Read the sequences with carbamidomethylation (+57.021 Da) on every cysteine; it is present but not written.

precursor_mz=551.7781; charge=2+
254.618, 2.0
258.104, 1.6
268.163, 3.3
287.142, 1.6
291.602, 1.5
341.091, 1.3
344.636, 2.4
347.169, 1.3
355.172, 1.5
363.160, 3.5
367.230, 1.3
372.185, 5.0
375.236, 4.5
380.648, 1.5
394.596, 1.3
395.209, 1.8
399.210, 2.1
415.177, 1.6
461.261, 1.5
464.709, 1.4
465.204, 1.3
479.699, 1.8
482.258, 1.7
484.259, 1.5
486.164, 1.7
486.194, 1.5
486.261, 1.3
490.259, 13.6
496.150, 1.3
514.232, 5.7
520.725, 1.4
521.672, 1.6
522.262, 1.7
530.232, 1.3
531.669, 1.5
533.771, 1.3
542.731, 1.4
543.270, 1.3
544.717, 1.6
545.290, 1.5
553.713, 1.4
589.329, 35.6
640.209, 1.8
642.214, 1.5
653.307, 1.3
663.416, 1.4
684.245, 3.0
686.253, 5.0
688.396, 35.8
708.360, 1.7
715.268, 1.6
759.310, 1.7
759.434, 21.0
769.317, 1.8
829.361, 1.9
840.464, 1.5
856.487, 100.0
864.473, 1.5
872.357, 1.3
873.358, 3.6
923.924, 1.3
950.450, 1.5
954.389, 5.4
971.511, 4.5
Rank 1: MDPAVVDLSR (prob. 99%)
PTMs: none; From protein: Cytochrome bd-type quinol oxidase, subunit 1 cydA (cydA, A0A0H3C6B6); Neutral mass: 1101.542 Da; Stretches of unproven order: L8-R10
Ions assigned:
ion	m/z
internal PAV	268.163
internal PAVV	367.230
y3	375.236
internal PAVVD	482.258
y9^2	486.261
y4	490.259
b5	514.232
prec-NH3^2	543.270
y5	589.329
y6	688.396
y7	759.434
y8	856.487
y9	971.511

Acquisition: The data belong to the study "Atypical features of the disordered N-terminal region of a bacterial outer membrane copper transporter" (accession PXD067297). The sample was taken from Caulobacter vibrioides NA1000. Sample conditions: strain: NA1000; medium: PYE. Protease used: trypsin. The peptides were measured on timsTOF Pro.